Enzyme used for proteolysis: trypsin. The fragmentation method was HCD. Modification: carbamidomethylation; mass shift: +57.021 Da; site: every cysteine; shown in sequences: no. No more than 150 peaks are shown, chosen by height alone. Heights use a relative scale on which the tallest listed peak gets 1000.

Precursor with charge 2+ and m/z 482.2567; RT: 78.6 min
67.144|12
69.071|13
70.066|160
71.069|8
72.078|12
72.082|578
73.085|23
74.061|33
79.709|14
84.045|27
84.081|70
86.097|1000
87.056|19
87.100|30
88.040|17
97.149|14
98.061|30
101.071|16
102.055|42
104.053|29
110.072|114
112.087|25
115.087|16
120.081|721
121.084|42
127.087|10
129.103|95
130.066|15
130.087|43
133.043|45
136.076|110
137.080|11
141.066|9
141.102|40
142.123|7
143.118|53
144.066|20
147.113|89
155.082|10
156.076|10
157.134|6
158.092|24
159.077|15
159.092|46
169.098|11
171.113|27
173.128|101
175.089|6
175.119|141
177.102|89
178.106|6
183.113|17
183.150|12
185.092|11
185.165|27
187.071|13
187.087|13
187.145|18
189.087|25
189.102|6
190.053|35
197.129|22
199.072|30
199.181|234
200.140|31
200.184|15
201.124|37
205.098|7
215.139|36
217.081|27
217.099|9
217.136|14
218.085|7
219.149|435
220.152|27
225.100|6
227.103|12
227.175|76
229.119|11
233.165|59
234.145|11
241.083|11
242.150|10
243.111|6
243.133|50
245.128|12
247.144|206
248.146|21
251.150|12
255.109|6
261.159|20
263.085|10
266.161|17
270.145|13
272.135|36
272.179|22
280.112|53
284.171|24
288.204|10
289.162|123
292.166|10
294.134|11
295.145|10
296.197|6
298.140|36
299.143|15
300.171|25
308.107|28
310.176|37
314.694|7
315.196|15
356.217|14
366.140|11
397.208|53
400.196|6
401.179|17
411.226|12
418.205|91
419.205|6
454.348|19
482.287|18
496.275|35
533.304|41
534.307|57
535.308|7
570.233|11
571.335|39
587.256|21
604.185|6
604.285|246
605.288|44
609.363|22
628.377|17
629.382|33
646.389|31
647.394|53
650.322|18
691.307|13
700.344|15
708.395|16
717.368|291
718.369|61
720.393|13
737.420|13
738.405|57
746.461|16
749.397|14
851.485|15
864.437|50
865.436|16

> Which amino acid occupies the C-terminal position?
Arginine, written R.

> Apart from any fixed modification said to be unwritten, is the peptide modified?
No modification to report.

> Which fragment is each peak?
175.119 y1+, 289.162 y2+, 418.205 y3+, 604.285 y4+, 717.368 y5+, 864.437 y6+, 247.144 b2+, 158.092 y1-NH3+, 272.135 y2-NH3+, 400.196 y3-H2O+, 401.179 y3-NH3+, 587.256 y4-NH3+, 294.134 y4-NH3++, 700.344 y5-NH3+, 219.149 a2+, 233.165 FL-CO internal, 261.159 FL internal, 272.179 LW-CO internal, 300.171 LW internal, 72.082 imm. V, 84.045 imm. E-H2O, 86.097 imm. L/I, 87.056 imm. N, 102.055 imm. E, 112.087 imm. R-NH3, 120.081 imm. F, 159.092 imm. W, 73.085 imm. V iso1, 87.100 imm. L/I iso1, 121.084 imm. F iso1, 220.152 a2+ iso1, 248.146 b2+ iso1, 419.205 y3+ iso1, 605.288 y4+ iso1, 718.369 y5+ iso1, 865.436 y6+ iso1

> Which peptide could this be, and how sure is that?
1. VFLWENR	firm

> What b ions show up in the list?
b2.

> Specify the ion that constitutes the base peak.
The peak at m/z 86.097 is assigned to imm. L/I, which represents the immonium ion of leucine or isoleucine.

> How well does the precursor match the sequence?
Calculated m/z 482.2560 implies an error of +1.5 ppm.

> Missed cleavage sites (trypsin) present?
None.